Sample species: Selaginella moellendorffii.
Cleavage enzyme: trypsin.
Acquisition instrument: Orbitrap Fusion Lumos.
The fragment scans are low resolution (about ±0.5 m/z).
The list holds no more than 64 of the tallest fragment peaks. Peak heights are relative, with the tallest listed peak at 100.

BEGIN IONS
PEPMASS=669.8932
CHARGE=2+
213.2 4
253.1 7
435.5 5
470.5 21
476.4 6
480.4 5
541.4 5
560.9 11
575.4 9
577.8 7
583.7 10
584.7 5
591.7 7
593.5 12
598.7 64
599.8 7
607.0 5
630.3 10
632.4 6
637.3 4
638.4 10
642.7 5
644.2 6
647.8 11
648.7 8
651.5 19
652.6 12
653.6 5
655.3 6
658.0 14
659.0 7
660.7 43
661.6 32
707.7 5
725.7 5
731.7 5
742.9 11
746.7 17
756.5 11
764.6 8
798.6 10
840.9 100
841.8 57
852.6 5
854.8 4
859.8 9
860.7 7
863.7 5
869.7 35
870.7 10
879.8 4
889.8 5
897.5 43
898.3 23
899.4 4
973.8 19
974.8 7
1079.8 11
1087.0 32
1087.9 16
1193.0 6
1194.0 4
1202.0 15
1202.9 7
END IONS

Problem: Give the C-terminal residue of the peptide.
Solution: That is lysine (K).

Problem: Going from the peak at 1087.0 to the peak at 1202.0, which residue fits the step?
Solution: The gap comes to 115.0. The residue that fits is aspartate (D), residue mass 115.0.

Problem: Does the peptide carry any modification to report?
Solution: No, none.

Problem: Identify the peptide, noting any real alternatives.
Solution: HDLNLYLPLLK
Confidence: 0.99

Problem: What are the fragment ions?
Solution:
470.5 y4
480.4 b4
575.4 b5-18
583.7 y5
593.5 b5
660.7 precursor-18^2
746.7 y6
756.5 b6
852.6 b7-17
859.8 y7
869.7 b7
870.7 b7 isotope
973.8 y8
974.8 y8 isotope
1079.8 b9
1087.0 y9
1087.9 y9 isotope
1202.0 y10
1202.9 y10 isotope

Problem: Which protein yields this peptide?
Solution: Enoyl reductase (ER) domain-containing protein (SELMODRAFT_268735, D8SJJ0), residues 254 to 264; the same sequence is also encoded elsewhere (other genes: 3).

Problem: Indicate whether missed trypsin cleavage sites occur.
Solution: No missed cleavages.